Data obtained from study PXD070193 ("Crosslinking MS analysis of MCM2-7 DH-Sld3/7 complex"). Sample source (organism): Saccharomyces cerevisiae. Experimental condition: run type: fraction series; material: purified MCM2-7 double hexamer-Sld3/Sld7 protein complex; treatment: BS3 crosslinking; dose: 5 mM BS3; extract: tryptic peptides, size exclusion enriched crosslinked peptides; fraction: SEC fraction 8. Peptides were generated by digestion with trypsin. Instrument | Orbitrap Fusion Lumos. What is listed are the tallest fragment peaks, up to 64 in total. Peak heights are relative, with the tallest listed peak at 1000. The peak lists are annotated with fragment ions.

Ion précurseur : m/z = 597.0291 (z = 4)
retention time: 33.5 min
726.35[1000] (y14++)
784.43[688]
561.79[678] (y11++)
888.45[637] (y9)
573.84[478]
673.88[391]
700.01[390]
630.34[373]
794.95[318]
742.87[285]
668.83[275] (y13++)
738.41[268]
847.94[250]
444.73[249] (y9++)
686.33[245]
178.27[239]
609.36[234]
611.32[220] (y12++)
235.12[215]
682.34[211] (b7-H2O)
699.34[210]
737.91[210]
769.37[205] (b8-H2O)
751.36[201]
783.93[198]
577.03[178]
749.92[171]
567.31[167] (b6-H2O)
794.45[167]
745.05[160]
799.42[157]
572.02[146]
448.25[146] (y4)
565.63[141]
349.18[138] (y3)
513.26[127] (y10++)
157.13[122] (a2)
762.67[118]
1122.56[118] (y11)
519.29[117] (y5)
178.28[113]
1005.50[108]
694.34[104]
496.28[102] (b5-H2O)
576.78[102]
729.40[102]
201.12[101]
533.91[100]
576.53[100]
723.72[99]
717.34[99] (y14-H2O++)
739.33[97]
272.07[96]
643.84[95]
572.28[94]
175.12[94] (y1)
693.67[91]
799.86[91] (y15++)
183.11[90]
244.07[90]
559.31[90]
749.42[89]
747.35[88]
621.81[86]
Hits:
1) ALTDLADSM[Oxidation]DDVPHPNASAVSSR	high
Formula: C97H157N29O39S; Precursor mass error: -1.7 ppm; Backbone bonds with an ion: 11 of 22; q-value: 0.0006; Protein: DNA replication licensing factor MCM3 (MCM3, P24279); Residues: 128-150; Species: Saccharomyces cerevisiae; Observed mass: 2384.087 Da; Stretches of unproven order: A1-S8, P15-S18